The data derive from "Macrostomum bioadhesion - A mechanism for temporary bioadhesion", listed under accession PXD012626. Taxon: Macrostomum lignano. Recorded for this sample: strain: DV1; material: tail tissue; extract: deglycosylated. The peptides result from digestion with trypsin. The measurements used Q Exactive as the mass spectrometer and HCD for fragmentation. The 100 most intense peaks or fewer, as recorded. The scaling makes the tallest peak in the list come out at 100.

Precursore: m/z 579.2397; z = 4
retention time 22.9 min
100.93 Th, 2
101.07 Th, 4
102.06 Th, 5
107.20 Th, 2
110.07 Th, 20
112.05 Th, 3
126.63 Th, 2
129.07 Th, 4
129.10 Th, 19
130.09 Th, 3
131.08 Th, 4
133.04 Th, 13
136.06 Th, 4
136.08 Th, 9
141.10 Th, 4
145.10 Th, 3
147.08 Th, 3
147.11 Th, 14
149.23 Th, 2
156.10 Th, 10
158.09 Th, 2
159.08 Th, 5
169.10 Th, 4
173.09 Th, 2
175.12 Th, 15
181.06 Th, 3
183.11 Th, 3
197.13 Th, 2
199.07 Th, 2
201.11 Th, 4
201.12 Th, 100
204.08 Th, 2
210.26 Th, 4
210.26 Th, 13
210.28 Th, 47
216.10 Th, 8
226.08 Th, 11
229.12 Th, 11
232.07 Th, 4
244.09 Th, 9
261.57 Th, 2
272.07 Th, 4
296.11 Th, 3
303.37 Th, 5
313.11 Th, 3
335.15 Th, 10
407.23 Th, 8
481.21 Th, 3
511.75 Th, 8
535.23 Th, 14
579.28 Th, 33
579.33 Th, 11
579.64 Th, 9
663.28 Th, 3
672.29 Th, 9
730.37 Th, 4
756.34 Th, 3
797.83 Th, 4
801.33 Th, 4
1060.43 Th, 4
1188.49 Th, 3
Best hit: DINEC(cam)AQGTHQC(cam)VEHAEC(cam)R
ID confidence: very strong
Elemental formula: C89H140N32O35S3
Theoretical neutral mass: 2312.9321 Da
Mass error: -1.0 ppm
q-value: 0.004
Peaks accounted for: 175.12 (y1), 335.15 (y2), 535.23 (y4), 672.29 (y5), 801.33 (y6), 1060.43 (y8), 1188.49 (y9), 663.28 (y10++), 229.12 (b2), 158.09 (y1-NH3), 797.83 (y13-NH3++), 201.12 (a2), 131.08 (int. GT-CO), 159.08 (int. GT), 204.08 (int. C(cam)A-CO), 216.10 (int. NE-CO), 226.08 (int. NE-H2O), 232.07 (int. C(cam)A), 244.09 (int. NE), 101.07 (Imm-Q), 102.06 (Imm-E), 110.07 (Imm-H), 133.04 (Imm-C(cam))